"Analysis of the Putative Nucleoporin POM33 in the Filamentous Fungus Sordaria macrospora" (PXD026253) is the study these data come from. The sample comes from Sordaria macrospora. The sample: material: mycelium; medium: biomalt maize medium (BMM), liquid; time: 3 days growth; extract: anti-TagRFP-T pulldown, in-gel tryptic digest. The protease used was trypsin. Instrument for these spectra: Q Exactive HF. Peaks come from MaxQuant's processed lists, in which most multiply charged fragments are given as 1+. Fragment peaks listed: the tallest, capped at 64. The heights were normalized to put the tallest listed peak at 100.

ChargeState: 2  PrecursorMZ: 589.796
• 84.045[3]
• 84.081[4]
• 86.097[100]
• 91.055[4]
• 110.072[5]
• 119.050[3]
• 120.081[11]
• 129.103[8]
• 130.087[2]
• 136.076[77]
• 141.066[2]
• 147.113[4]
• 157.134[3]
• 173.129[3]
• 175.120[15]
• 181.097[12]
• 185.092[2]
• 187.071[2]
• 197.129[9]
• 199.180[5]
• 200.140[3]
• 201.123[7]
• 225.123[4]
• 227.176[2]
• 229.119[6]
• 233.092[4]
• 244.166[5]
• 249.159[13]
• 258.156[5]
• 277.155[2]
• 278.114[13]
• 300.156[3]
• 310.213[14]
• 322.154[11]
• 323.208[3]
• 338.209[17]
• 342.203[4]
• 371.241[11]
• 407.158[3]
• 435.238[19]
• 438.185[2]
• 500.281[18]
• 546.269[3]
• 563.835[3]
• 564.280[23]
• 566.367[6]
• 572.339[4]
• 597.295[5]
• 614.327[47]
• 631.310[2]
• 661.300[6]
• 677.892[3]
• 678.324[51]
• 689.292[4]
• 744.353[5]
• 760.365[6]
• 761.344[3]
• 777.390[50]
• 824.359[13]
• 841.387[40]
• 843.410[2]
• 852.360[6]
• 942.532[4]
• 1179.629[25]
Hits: {"[Gln->pyro-Glu]-QLIYNEIM[Oxidation]R": "99%"}
Modified residues: cyclisation to pyroglutamate on the N-terminus and oxidation on M8
Formula: C52H83N13O16S
Calculated mass: 1177.5801 Da
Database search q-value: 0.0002
From protein: Mitogen-activated protein kinase (mak2, A0A8S8ZLN6)
Species: Sordaria macrospora
Neutral mass: 1177.577 Da
Residues the ladder does not order: Q1-L2
Fragment matches: {"a1": 84.045, "imm(L/I)": 86.097, "imm(Y)": 136.076, "y1": 175.120, "a2": 197.129, "int. LI-28": 199.180, "b2": 225.123, "int. LI": 227.176, "int. IY-28": 249.159, "y2-64": 258.156, "int. IY": 277.155, "int. YN": 278.114, "a3": 310.213, "y2": 322.154, "b3": 338.209, "y3-64": 371.241, "int. YNE": 407.158, "y3": 435.238, "y4-64": 500.281, "y4-18": 546.269, "y4": 564.280, "y5-64": 614.327, "y5-17": 661.300, "y5": 678.324, "b6": 744.353, "y6-64": 777.390, "y6-17": 824.359, "y6": 841.387}